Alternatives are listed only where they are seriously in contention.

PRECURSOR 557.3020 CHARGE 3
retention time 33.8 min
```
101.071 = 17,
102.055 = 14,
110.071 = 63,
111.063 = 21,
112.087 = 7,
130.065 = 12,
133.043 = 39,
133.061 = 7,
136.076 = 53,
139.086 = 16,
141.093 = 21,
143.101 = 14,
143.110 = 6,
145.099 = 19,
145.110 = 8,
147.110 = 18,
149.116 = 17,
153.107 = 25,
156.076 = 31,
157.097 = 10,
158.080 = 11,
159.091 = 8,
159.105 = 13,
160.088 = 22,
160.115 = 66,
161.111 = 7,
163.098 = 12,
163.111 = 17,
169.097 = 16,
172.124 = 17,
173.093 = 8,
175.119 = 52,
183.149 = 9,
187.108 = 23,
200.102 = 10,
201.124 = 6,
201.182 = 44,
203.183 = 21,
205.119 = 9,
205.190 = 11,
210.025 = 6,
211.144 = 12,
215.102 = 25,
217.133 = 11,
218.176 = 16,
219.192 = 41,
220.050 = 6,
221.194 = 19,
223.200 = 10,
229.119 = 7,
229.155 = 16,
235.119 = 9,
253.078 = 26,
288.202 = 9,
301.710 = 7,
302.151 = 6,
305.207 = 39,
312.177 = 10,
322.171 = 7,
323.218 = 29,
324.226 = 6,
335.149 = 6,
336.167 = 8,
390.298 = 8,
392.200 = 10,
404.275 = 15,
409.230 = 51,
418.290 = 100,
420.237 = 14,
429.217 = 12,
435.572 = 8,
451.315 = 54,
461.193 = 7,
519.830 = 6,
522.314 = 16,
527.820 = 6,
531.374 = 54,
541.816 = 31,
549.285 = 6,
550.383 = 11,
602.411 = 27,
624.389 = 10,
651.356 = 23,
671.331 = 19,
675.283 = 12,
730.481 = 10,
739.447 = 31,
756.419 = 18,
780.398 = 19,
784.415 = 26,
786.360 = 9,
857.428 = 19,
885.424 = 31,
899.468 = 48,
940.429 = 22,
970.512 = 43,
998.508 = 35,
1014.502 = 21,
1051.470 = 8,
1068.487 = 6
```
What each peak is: 175.119 y1, 312.177 y2, 409.230 y3, 205.119 y3²⁺, 522.314 y4, 651.356 y5, 780.398 y6, 940.429 y7, 1068.487 y8, 531.374 b2, 602.411 b3, 730.481 b4, 392.200 y3-NH3, 1051.470 y8-NH3, 390.298 a1, 101.071 imm Q, 102.055 imm E, 110.071 imm H, 112.087 imm R-NH3, 133.043 imm C(cam)
Sequence: [+304.2054]-LIAQC[+57.0215]EELPHR
Estimated confidence: 0.99
Molecular formula: C65[13C]7H120N21[15N]O21S
Theoretical neutral mass: 1668.8924 Da
Explained intensity: 24%
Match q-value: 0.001

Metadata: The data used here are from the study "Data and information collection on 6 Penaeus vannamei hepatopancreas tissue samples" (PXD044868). organism=Penaeus vannamei. The sample: material: hepatopancreas; treatment: white spot syndrome virus infection; time: 12 h post infection. Proteins were subjected to digestion with trypsin. Spectra were acquired on Q Exactive HF.